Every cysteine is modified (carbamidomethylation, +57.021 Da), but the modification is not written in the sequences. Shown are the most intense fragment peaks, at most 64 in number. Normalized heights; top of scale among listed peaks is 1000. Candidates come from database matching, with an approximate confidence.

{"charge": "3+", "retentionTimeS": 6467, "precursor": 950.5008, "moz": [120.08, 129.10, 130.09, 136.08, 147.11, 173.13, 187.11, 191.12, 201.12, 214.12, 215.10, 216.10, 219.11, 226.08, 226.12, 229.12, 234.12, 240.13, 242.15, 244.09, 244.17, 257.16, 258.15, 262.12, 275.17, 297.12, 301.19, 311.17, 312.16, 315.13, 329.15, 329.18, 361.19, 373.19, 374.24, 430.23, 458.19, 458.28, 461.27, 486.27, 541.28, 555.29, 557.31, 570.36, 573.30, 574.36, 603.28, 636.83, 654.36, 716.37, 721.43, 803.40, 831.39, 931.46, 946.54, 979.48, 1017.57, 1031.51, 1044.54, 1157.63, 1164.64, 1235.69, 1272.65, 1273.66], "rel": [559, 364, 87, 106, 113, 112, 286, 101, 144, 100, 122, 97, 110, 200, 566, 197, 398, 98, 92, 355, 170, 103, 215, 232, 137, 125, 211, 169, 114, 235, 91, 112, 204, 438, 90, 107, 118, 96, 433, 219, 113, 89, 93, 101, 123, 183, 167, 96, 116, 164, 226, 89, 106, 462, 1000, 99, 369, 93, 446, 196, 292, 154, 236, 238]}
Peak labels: 147.11 is y1 +K; 275.17 is y2 +Q; 374.24 is y3 +V; 461.27 is y4 +S; 574.36 is y5 +L; 721.43 is y6 +F; 946.54 is y8 +PQ; 1017.57 is y9 +A; 1164.64 is y10 +F; 1235.69 is y11 +A; 242.15 is b3 +AGL; 329.18 is b4 +S; 570.36 is b6 +LK; 931.46 is b9 +DMD; 1044.54 is b10 +L; 1157.63 is b11 +I; 1272.65 is b12 +D; 636.83 is b12++; 129.10 is y1-H2O; 130.09 is y1-NH3; 257.16 is y2-H2O; 258.15 is y2-NH3; 311.17 is b4-H2O; 301.19 is a4; 173.13 is LS-CO internal; 187.11 is SV internal; 191.12 is AF-CO internal; 201.12 is LS internal; 214.12 is VN internal; 215.10 is DV internal; 216.10 is NE-CO internal; 219.11 is AF internal; 226.08 is NE-H2O internal; 226.12 is PQ internal; 229.12 is DL internal; 244.09 is NE internal; 297.12 is NEA-H2O internal; 315.13 is NEA internal; 329.15 is DVN internal; 373.19 is PQF internal; 458.19 is DVNE internal; 486.27 is PQFL internal; 573.30 is PQFLS internal; 120.08 is imm(F); 1273.66 is b12 13C
Interpretation: AGLSLKDMDLIDVNEAFAPQFLSVQK
ID confidence: 99%
Mods: none; Chemical formula: C128H205N31O40S; Theoretical neutral mass: 2848.4681 Da; Precursor mass error: +4.4 ppm; Matched intensity: 80%; Stretches of unproven order: A1-L3, L5-K6, D7-D9, V13-E15, P19-Q20

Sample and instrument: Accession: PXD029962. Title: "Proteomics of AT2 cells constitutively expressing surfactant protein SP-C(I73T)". Biological source: Mus musculus. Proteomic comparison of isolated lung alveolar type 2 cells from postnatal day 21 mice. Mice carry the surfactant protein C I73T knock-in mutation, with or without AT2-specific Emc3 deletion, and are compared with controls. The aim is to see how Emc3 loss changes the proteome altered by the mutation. Conditions of this sample: strain: C57BL/6J; material: isolated lung alveolar type 2 cells; genotype: wild type (WT/CreERT). Enzyme: trypsin. Run on Q Exactive HF, fragmented with HCD.